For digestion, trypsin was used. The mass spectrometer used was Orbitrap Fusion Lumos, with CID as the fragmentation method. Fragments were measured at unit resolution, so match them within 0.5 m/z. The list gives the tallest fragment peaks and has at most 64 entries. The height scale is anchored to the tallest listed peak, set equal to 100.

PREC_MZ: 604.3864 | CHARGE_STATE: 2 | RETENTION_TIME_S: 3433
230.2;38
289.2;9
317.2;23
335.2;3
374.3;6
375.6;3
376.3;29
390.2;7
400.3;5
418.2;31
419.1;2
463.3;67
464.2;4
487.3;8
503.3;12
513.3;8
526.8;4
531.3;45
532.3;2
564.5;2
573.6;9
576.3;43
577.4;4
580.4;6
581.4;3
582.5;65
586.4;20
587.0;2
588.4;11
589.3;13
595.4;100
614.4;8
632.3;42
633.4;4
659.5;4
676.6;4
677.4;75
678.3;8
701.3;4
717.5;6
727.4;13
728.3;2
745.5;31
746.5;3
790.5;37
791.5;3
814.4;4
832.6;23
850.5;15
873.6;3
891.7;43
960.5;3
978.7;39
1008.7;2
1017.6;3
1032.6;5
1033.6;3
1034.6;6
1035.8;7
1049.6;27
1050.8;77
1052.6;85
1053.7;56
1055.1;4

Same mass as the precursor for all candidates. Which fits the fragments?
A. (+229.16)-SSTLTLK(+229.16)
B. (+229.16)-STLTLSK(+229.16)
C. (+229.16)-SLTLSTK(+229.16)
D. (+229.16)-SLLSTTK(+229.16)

Answer: B
b and y ions matched in the spectrum: 4 for A, 12 for B, 7 for C and 4 for D.

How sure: 99%
Peak labels: 289.2 -> a1, 317.2 -> b1, 376.3 -> y1, 390.2 -> a2, 400.3 -> b2-H2O, 418.2 -> b2, 419.1 -> b2 isotope, 463.3 -> y2, 464.2 -> y2 isotope, 503.3 -> a3, 513.3 -> b3-H2O, 531.3 -> b3, 532.3 -> b3 isotope, 576.3 -> y3, 577.4 -> y3 isotope, 595.4 -> precursor-H2O²⁺, 614.4 -> b4-H2O, 632.3 -> b4, 633.4 -> b4 isotope, 659.5 -> y4-H2O, 677.4 -> y4, 678.3 -> y4 isotope, 717.5 -> a5, 727.4 -> b5-H2O, 728.3 -> b5-H2O isotope, 745.5 -> b5, 746.5 -> b5 isotope, 790.5 -> y5, 791.5 -> y5 isotope, 814.4 -> b6-H2O, 832.6 -> b6, 873.6 -> y6-H2O, 891.7 -> y6